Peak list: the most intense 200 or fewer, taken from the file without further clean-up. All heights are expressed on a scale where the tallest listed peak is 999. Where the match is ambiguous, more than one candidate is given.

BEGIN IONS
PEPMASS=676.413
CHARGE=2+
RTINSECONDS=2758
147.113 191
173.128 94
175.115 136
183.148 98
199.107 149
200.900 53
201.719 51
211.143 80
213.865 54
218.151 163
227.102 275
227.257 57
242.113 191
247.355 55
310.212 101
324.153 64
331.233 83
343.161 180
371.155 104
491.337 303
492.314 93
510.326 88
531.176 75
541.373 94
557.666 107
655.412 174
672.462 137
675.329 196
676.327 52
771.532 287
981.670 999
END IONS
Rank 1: SGPEPIVISIVLK
Confidence: 90%
PTMs: none | Matched intensity: 70% | Bond coverage: 5 of 12 | Residues whose order the peaks leave open: S1-P3, P5-I6, I8-L12
Fragment ions:
mz,ion
147.11,y1
183.15,internal PI-CO
199.11,internal PE-CO
211.14,internal PI
227.10,internal PE
242.11,b3
310.21,internal PIV
324.15,internal PEP
343.16,a4
371.16,b4
491.34,y9 2+
510.33,internal PIVIS
541.37,y5-H2O
672.46,y6
771.53,y7
981.67,y9

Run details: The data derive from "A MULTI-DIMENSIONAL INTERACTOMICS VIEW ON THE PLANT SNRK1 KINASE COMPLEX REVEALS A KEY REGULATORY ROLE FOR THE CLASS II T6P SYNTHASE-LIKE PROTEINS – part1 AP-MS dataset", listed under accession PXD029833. Organism of origin: Arabidopsis thaliana. Proteolysis: trypsin.